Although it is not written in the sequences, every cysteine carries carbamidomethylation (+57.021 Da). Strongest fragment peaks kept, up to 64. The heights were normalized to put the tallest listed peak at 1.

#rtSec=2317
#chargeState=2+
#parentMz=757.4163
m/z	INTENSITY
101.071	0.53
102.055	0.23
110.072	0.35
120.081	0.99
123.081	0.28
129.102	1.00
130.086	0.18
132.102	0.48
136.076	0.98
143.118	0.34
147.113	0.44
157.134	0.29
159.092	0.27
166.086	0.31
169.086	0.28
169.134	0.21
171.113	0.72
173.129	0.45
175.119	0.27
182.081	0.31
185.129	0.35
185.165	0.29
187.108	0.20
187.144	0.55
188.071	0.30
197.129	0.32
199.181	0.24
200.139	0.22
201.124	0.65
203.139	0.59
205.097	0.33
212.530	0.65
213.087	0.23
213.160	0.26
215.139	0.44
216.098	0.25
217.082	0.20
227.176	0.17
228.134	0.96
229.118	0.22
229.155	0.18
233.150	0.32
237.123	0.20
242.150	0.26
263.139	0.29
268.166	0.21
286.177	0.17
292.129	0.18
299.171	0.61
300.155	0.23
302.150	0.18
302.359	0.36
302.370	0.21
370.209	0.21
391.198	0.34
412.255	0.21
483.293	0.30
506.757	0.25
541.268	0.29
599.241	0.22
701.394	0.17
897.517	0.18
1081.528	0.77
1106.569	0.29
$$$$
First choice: VQALASQENASIVAL (probable, 90%)
Mods: none | Elemental formula: C65H112N18O23 | Calculated mass: 1512.8148 Da | Share of listed intensity explained: 23% | Bonds covered: 6 of 14 | Observed mass: 1512.818 Da | Order not fixed by the main ion series: V1-Q2, S6-V13
Ion assignments:
101.071: imm Q
102.055: imm E
132.102: y1
185.129: y2-H2O
200.139: a2
203.139: y2
228.134: b2
299.171: b3
412.255: b4
483.293: b5
1081.528: b11-H2O

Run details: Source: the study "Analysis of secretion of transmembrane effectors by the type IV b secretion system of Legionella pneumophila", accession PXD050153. Organism(s): Legionella pneumophila. The digestion used trypsin. Acquisition: HCD on Q Exactive.